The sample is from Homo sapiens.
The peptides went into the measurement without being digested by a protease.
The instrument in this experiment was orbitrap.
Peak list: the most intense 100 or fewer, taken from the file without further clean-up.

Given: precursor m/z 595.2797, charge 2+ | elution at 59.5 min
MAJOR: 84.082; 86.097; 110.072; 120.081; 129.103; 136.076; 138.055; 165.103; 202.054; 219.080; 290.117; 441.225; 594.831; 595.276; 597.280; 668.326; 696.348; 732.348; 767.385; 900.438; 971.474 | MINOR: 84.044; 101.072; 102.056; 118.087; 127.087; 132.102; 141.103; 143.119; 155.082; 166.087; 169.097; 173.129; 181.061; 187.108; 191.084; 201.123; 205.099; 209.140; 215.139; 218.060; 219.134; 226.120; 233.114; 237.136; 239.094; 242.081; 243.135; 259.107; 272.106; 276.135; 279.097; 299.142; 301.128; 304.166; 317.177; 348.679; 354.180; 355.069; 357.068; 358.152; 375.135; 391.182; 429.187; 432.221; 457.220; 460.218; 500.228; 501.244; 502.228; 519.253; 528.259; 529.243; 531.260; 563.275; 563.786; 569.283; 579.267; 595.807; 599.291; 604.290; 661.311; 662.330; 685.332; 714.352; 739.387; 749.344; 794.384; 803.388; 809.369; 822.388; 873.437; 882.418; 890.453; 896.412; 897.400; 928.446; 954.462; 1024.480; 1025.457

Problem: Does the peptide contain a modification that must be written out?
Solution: Yes, the following: oxidation on M2.

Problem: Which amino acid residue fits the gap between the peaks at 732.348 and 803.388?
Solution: Spacing 71.040 -> alanine (A), residue mass 71.037.

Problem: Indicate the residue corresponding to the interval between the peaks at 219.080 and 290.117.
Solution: Here the gap is 71.037, a match for alanine (A) with its residue mass of 71.037.

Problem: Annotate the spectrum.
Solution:
| m/z | ion |
|---|---|
| 205.099 | y1 |
| 304.166 | y2 |
| 441.225 | y3 |
| 604.290 | y4 |
| 661.311 | y5 |
| 732.348 | y6 |
| 803.388 | y7 |
| 900.438 | y8 |
| 971.474 | y9 |
| 219.080 | b2 |
| 290.117 | b3 |
| 529.243 | b6 |
| 155.082 | b2-64 |
| 226.120 | b3-64 |
| 272.106 | b3-18 |
| 685.332 | b8-64 |
| 822.388 | b9-64 |
| 191.084 | a2 |
| 563.275 | p-64^2+ |
| 595.276 | p^2+ |
| 358.152 | int GYH |
| 429.187 | int AGYH |
| 457.220 | int GYHV |
| 460.218 | int PAAGY |
| 597.280 | int PAAGYH |
| 110.072 | imm H |
| 136.076 | imm Y |

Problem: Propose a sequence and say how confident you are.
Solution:
1) AM[+15.9949]APAAGYHVW | secure